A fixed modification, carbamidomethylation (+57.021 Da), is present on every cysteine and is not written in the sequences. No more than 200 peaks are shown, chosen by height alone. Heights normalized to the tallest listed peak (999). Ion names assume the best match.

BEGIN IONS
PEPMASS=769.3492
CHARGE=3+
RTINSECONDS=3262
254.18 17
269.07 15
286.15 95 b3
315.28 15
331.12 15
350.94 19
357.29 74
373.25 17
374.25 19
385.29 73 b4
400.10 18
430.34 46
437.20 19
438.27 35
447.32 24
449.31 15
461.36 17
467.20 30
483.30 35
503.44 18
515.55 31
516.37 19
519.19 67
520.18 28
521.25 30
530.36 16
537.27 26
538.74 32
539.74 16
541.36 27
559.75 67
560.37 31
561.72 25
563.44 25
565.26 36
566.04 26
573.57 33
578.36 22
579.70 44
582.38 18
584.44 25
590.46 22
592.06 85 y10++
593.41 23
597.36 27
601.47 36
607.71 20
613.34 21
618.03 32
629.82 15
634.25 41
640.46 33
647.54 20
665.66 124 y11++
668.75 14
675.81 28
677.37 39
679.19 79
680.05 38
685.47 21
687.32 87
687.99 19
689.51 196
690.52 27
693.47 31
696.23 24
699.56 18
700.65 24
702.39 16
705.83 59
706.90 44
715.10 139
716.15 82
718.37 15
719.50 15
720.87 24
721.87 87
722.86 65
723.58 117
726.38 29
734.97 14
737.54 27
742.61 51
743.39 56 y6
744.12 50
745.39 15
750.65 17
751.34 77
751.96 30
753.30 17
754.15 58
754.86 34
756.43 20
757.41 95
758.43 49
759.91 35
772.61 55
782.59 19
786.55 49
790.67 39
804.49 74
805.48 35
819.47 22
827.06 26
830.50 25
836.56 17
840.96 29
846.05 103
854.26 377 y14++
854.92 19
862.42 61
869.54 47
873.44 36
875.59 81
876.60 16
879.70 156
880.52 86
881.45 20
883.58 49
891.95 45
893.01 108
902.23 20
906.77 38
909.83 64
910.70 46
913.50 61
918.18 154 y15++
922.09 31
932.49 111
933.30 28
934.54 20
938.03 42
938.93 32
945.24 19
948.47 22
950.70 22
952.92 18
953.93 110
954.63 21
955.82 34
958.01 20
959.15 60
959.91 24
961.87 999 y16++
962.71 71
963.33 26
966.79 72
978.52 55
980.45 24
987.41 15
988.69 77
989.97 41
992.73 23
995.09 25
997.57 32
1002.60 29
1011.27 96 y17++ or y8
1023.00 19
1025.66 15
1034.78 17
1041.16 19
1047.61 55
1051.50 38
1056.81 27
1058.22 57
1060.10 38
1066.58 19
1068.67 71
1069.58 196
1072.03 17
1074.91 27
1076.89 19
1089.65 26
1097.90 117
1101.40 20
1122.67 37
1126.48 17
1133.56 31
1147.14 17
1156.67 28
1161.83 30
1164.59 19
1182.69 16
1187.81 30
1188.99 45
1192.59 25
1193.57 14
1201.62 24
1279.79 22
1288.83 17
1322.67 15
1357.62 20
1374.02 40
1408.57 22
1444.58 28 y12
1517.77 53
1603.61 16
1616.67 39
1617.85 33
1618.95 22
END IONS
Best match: LGDVSQYVDFGNMHNYFSGR
P(correct): 0.99
Elemental formula: C102H144N28O32S
Explained intensity: 22%
Backbone bonds with an ion: 8 of 19
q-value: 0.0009
Protein match: Uncharacterized protein (ACA1_050380, L8H3U6)
Protein positions: 163-182
Taxon: Acanthamoeba castellanii
Order taken from the database: L1-D3, Y7-V8, G11-H14, N15-R20

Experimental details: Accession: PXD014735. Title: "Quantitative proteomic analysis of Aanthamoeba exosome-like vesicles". Taxonomy: Acanthamoeba castellanii. The study characterises extracellular vesicles released by the free-living amoeba Acanthamoeba castellanii and tests their effects on host cells. Vesicles purified from culture supernatant were profiled by label-free LC-MS/MS proteomics in a single run. Conditions of this sample: strain: ATCC 30010; material: extracellular vesicles from culture supernatant; medium: PYG medium (proteose peptone yeast extract glucose); extract: exosome-like vesicle protein, trypsin digest, desalted. The digest was prepared with trypsin. MS instrument: LTQ Orbitrap | fragmentation: CID. Fragment masses are of low resolution, good to about 0.5 m/z.